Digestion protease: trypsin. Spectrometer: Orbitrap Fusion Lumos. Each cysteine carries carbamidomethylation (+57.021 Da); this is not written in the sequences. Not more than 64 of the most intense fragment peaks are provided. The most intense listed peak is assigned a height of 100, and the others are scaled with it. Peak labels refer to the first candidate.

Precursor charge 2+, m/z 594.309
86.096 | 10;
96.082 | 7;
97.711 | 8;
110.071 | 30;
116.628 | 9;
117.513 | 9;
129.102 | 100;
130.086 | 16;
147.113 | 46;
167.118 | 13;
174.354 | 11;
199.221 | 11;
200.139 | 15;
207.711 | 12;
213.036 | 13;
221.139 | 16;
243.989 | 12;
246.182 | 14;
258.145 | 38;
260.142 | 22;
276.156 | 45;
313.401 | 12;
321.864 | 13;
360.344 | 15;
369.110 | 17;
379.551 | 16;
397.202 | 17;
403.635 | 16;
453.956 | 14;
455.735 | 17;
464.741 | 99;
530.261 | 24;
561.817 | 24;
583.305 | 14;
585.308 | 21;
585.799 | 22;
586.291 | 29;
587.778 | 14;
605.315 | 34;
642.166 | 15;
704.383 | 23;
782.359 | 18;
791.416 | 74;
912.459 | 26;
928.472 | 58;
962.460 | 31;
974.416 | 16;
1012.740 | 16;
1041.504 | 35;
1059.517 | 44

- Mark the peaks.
  129.102	y1-H2O
464.741	y8²⁺
791.416	y7
928.472	y8
147.113	y1
276.156	y2
1059.517	y9
258.145	y2-H2O
1041.504	b9
605.315	y5
110.071	Imm-H
912.459	b8
530.261	y9²⁺
704.383	y6
585.799	precursor-NH3²⁺
260.142	b2
585.308	precursor-H2O²⁺
397.202	b3
455.735	y8-H2O²⁺
130.086	y1-NH3
583.305	b5
86.096	Imm-L/I

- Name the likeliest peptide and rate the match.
  KMHSVSIEEK (confidence 0.99)

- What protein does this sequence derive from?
  Peptidase S41 (D2S45_08165, A0A3R8I775), residues 203 to 212; the same sequence is also encoded elsewhere (other genes: 7).